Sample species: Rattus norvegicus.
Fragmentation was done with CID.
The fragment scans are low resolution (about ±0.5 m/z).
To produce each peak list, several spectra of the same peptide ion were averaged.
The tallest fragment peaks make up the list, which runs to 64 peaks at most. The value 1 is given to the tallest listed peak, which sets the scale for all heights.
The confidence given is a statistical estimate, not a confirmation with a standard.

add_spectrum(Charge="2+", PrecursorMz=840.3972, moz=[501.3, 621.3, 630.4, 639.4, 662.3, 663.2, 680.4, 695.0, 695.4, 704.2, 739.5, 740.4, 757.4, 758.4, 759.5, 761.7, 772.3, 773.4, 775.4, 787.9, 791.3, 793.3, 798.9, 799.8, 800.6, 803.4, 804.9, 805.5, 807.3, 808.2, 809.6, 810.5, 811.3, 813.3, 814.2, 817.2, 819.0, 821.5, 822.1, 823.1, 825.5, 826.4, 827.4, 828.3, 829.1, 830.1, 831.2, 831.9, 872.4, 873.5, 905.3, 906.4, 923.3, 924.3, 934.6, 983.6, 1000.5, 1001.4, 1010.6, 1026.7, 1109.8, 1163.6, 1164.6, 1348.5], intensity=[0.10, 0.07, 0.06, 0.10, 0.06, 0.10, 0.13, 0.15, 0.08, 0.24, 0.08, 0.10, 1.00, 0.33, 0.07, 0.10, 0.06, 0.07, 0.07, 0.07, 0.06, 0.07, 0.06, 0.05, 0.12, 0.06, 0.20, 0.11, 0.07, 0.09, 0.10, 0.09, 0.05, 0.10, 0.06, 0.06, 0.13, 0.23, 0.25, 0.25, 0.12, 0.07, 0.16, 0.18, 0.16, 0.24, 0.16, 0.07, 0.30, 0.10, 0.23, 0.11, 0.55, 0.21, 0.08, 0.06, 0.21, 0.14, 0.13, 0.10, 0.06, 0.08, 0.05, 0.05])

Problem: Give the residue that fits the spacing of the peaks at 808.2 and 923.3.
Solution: The step is 115.1; aspartate (D) has residue mass 115.0 and matches it.

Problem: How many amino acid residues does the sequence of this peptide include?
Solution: A total of 15 residues.

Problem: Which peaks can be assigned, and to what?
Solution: 757.4: y7, 923.3: b8, 758.4: y7 isotope, 872.4: y8, 905.3: b8-H2O, 1000.5: y9, 924.3: b8 isotope, 804.9: y14++, 1001.4: y9 isotope, 906.4: b8-H2O isotope, 663.2: b6-NH3, 873.5: y8 isotope, 740.4: y7-NH3, 639.4: y11++, 808.2: b7, 1163.6: y10, 662.3: b6-H2O, 791.3: b7-NH3, 1164.6: y10 isotope, 1348.5: b12

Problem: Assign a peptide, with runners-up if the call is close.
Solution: ASDENYKDPTNLQGK
Confidence: very high, 99%

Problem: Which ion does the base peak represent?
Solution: The ion at m/z 757.4 is y7, corresponding to the last 7 residues (PTNLQGK), charge 1+.

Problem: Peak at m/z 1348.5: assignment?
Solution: The m/z 1348.5 peak is b12, meaning the first 12 residues (ASDENYKDPTNL), charge 1+.

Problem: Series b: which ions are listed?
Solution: b7, b8 and b12.

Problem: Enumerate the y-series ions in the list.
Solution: y7, y8, y9, y10, y11 and y14.